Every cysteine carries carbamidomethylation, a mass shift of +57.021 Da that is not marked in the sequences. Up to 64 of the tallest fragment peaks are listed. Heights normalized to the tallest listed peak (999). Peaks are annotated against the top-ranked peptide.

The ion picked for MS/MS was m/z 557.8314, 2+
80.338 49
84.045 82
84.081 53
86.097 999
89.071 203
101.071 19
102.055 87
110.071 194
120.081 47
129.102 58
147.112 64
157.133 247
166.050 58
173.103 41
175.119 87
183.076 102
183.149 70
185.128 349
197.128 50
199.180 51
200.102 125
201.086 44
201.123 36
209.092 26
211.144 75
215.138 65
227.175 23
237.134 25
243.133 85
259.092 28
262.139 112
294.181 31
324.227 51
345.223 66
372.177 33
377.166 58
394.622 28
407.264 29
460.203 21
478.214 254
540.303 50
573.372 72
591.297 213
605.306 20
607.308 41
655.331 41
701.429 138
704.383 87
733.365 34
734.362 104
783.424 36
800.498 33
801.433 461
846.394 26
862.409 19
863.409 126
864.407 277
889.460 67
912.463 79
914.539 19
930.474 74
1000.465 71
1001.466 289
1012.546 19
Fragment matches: Imm-L/I (86.097); y6+ (701.429); y1+ (175.119); Imm-Q-NH3 (84.045); y5+ (573.372); b2+ (201.123); y7+ (800.498); Imm-Q (101.071); y8+ (914.539)
Proposed peptide: ISNVQTLALR
Est. probability: 99%
PTMs: none | Elemental formula: C48H87N15O15 | Calculated mass: 1113.6506 Da | Precursor mass error: -2.1 ppm | Bonds covered: 5 of 9 | Neutral mass: 1113.648 Da
Likely co-fragmented peptide: IAEPLLTDDK [z=2] - y1+ (147.112); b2+ (185.128); y2+ (262.139); y3+ (377.166); y4+ (478.214); y5+ (591.297); y6+ (704.383); y7+ (801.433); y8+ (930.474)

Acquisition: The sample was taken from Schistosoma mansoni. Reanalysis of shotgun proteomics data from dissected esophageal fragments of adult Schistosoma mansoni worms, aimed at characterising esophageal gland proteins (such as MEG proteins) as potential vaccine antigens. The original design compared esophageal fragments with the posterior male body as a reference proteome. The sample: material: esophageal fragment of adult worm; time: adult, 45 days after mouse infection. Digestion enzyme: trypsin. MS/MS acquired on Q Exactive HF.